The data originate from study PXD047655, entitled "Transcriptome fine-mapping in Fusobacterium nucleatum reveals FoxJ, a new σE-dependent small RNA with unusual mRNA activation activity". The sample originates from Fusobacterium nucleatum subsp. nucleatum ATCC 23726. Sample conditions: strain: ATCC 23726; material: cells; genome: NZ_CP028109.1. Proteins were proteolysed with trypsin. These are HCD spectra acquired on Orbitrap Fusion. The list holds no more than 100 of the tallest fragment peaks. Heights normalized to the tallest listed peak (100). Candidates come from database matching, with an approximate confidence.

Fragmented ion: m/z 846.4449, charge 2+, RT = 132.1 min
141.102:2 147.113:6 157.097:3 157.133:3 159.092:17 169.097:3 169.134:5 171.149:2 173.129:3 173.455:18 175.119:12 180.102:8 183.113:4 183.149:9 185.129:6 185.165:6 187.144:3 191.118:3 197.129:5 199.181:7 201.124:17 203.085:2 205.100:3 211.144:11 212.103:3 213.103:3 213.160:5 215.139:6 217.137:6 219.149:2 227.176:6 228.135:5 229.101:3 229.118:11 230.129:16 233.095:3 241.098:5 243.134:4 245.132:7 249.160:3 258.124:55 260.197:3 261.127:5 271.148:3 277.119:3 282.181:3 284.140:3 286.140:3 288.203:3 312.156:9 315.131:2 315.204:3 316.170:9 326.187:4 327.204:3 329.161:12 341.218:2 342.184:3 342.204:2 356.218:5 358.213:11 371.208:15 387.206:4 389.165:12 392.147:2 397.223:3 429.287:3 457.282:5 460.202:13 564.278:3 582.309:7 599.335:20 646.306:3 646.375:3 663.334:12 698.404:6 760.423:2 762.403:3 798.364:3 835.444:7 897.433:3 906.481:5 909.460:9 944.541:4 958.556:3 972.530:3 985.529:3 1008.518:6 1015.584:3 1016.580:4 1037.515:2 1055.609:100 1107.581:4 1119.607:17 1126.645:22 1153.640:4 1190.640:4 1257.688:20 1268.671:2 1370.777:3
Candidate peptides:
  WAIMAPIFVPMLM(+15.99)R (confidence 0.55)
  WAIMAPIFVPM(+15.99)LMR (confidence 0.45)
The fragments leave the site open.
Measured neutral mass: 1690.875 Da
Peak annotations, taking the likeliest candidate:
175.119: y1 +R
663.334: y5
762.403: y6 +V
1119.607: y9 +PIF
1190.640: y10 +A
258.124: b2 +WA
371.208: b3 +I
599.335: y5-64
646.306: y5-17
698.404: y6-64
958.556: y8-64
1055.609: y9-64
1126.645: y10-64
1257.688: y11-64
1370.777: y12-64
230.129: a2
282.181: int(API)
316.170: int(AIM)
342.184: int(PML)
358.213: int(PIF)
387.206: int(AIMA)
457.282: int(PIFV)
159.092: immonium W